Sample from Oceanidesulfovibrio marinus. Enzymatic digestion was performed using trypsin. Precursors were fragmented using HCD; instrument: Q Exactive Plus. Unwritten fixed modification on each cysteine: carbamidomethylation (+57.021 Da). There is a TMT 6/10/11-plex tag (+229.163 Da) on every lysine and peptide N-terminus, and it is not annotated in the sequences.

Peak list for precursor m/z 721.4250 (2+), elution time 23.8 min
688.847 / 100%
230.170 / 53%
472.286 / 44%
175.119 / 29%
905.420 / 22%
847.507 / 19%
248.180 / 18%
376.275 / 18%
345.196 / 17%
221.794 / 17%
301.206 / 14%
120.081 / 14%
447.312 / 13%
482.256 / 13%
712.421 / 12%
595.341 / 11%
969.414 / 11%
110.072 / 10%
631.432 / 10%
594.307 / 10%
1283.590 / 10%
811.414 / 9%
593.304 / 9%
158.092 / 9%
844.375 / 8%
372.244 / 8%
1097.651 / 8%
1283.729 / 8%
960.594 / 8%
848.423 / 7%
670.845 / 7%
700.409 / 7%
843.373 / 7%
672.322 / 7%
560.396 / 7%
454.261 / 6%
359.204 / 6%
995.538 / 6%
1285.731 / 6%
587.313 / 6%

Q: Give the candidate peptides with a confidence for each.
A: DHLSEALAK
Confidence in the match: very high

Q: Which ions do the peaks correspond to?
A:
376.28: y1
447.31: y2
560.40: y3
631.43: y4
847.51: y6
960.59: y7
1097.65: y8
345.20: b1
482.26: b2
595.34: b3
811.41: b5
995.54: b7
472.29: y7-NH3^2
454.26: a2
712.42: parent-H2O^2
110.07: H immonium
230.17: intact tag

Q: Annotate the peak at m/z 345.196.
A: The peak at m/z 345.196 is the ion b1, which here means the first residue (D), charge 1+.

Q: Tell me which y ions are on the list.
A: y1, y2, y3, y4, y6, y7 and y8.